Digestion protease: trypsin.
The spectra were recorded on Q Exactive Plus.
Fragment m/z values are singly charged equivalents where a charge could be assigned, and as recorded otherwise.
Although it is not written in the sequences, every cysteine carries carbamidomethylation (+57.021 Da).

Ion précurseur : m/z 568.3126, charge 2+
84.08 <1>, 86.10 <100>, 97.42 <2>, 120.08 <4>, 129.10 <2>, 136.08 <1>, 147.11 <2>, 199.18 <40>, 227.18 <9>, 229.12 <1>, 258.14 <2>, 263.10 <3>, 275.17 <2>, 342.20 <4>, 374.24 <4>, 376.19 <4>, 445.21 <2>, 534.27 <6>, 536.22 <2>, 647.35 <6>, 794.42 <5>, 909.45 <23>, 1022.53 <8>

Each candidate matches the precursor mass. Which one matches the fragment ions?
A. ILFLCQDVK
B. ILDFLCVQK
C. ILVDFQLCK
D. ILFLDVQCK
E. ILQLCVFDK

ILDFLCVQK, candidate B. b and y ions that find a matching peak: 6 for A, 10 for B, 4 for C, 6 for D and 4 for E.

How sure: 0.99
Ions assigned:
* 84.08 = K-NH3 immonium
* 86.10 = L/I immonium
* 120.08 = F immonium
* 129.10 = y1-H2O
* 147.11 = y1
* 199.18 = a2
* 227.18 = b2
* 229.12 = internal LD
* 258.14 = y2-NH3
* 263.10 = internal DF
* 275.17 = y2
* 342.20 = b3
* 374.24 = y3
* 376.19 = internal LDF
* 534.27 = y4
* 536.22 = internal DFLC
* 647.35 = y5
* 794.42 = y6
* 909.45 = y7
* 1022.53 = y8